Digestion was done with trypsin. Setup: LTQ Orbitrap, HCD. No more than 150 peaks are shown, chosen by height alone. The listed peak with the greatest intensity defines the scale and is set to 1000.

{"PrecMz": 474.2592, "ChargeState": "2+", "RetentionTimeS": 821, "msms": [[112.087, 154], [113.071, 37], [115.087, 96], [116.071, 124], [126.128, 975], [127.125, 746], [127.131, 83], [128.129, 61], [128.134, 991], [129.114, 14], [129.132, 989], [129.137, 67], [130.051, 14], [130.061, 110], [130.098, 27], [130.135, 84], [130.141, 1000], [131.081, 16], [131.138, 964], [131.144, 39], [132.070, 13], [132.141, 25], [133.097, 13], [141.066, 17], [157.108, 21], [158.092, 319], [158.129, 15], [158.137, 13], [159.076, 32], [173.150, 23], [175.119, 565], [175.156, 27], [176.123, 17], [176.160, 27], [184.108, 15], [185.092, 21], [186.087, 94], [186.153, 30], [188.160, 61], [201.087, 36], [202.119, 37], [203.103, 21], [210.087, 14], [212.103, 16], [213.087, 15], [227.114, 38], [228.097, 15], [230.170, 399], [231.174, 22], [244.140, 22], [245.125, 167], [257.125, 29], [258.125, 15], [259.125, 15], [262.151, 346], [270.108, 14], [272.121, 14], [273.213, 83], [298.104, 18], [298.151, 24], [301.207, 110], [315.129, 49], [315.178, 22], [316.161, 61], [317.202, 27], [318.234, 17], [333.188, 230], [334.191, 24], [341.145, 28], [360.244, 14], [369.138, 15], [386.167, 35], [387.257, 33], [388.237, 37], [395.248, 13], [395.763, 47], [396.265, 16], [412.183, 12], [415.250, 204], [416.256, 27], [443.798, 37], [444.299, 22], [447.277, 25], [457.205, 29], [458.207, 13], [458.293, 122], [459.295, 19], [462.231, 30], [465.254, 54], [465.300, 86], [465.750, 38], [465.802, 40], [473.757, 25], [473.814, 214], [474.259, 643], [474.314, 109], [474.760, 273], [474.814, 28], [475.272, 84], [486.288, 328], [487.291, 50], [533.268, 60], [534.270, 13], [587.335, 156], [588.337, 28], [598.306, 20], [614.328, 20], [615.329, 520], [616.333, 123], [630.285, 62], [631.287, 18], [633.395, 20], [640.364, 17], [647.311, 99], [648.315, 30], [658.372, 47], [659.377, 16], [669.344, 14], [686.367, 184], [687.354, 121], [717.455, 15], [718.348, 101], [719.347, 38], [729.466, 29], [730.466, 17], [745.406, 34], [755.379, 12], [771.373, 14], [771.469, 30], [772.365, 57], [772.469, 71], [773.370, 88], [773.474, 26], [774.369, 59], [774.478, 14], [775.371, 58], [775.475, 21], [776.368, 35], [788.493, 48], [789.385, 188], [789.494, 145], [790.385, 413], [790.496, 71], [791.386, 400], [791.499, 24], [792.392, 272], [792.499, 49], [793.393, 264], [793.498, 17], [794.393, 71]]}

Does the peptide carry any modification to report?
Modified: yes (a TMT 6/10/11-plex tag on the N-terminus).

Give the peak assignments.
y1 = 175.119, y2 = 262.151, y3 = 333.188, y4 = 462.231, y5 = 533.268, y6 = 647.311, b1 = 301.207, b2 = 415.250, b3 = 486.288, b4 = 615.329, b5 = 686.367, y1-H2O = 157.108, y1-NH3 = 158.092, y2-H2O = 244.140, y2-NH3 = 245.125, y3-H2O = 315.178, y3-NH3 = 316.161, y6-NH3 = 630.285, b4-NH3 = 598.306, b5-NH3 = 669.344, a1 = 273.213, a2 = 387.257, a3 = 458.293, a4 = 587.335, a5 = 658.372, p-H2O^2 = 465.254, p^2 = 474.259, internal-AS-CO = 131.081, internal-AS-H2O = 141.066, internal-AS = 159.076, internal-NA = 186.087, internal-AE = 201.087, internal-NAE = 315.129, internal-NAEA = 386.167, Imm-R-NH3 = 112.087, Imm-R = 129.114, whole tag = 230.170, reporter ion = 126.128, reporter ion = 127.125, reporter ion = 127.131, reporter ion = 128.129, reporter ion = 128.134, reporter ion = 129.132, reporter ion = 129.137, reporter ion = 130.135, reporter ion = 130.141, reporter ion = 131.138, reporter ion = 131.144, reporter ion isotope = 132.141, y1 isotope = 176.123, whole tag isotope = 231.174, y3 isotope = 334.191, b2 isotope = 416.256, a3 isotope = 459.295, p^2 isotope = 474.760, b3 isotope = 487.291, y5 isotope = 534.270, a4 isotope = 588.337, b4 isotope = 616.333, y6-NH3 isotope = 631.287, y6 isotope = 648.315, a5 isotope = 659.377

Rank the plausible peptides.
[TMT6plex]-ANAEASR 0.99